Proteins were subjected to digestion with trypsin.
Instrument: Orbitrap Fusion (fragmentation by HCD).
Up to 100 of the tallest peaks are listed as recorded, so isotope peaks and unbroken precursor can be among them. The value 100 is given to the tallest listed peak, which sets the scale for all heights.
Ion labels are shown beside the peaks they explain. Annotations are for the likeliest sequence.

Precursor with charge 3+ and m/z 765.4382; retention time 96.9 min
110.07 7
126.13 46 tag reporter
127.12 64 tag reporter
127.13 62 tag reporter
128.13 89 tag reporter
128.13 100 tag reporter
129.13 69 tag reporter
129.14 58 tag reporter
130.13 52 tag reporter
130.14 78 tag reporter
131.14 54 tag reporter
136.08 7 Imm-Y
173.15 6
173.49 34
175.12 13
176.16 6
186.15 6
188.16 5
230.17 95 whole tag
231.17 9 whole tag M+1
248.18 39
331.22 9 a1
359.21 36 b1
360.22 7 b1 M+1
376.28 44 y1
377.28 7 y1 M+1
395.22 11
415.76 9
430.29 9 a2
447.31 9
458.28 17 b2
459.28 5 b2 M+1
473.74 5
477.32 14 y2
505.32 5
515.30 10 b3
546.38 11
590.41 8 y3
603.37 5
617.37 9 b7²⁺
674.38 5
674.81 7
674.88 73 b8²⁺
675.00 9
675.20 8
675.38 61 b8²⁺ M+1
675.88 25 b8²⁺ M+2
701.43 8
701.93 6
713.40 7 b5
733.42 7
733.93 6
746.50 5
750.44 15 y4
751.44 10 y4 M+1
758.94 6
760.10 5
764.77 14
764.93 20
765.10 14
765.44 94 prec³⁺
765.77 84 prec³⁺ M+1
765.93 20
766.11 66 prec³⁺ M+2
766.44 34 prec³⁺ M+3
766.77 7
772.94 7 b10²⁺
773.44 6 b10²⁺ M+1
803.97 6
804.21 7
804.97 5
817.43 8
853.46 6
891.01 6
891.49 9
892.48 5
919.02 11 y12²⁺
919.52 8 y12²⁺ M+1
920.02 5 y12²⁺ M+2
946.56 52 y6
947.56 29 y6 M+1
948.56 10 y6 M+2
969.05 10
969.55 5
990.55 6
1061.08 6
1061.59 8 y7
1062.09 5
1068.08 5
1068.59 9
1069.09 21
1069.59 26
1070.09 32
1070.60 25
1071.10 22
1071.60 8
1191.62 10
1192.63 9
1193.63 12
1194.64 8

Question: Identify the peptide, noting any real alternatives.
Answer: [TMT6plex]-EVGPTYK[TMT6plex]DPVC[Carbamidomethyl]LTK[TMT6plex]
Estimated confidence: 99%

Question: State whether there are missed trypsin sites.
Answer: Total missed: 1 (after K7).

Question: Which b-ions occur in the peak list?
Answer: b1, b2, b3, b5, b7, b8 and b10.

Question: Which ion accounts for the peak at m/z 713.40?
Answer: m/z: 713.40 | Ion: b5 | Description: the first 5 residues (EVGPT), charge 1+

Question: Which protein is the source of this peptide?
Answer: Ceruloplasmin (I3VKE6), residues 524 to 537; number of other genes with the same peptide: 2.